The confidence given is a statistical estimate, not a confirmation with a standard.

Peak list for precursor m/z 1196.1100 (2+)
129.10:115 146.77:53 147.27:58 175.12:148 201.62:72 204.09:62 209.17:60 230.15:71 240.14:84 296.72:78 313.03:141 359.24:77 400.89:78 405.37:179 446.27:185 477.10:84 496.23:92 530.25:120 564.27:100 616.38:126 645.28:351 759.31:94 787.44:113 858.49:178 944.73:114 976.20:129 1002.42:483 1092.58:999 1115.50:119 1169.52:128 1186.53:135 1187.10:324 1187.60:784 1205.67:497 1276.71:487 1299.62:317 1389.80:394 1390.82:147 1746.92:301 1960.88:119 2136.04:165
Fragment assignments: 175.12 (y(1) +R); 359.24 (y(3) +AL); 446.27 (y(4) +S); 616.38 (y(6) +GL); 787.44 (y(8) +GN); 858.49 (y(9) +A); 1092.58 (y(11) +SF); 1205.67 (y(12) +I); 1276.71 (y(13) +A); 1389.80 (y(14) +L); 1746.92 (y(17) +NQD); 530.25 (b(5)); 645.28 (b(6) +D); 759.31 (b(7) +N); 1002.42 (b(9) +QD); 1115.50 (b(10) +L); 1186.53 (b(11) +A); 1299.62 (b(12) +I); 240.14 (b(2)-NH3); 1169.52 (b(11)-NH3); 1187.10 (precursor-H2O(2+)); 1187.60 (precursor-NH3(2+))
Peptide candidates:
#1 KQSGEDNQDLAISFAGNGLSALR (0.99)
Elemental formula: C100H163N31O37
Monoisotopic mass: 2390.1826 Da
Bonds covered: 13 of 22
Precursor neutral mass: 2390.205 Da

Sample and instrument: Sample: Homo sapiens. The data were collected using HCD fragmentation.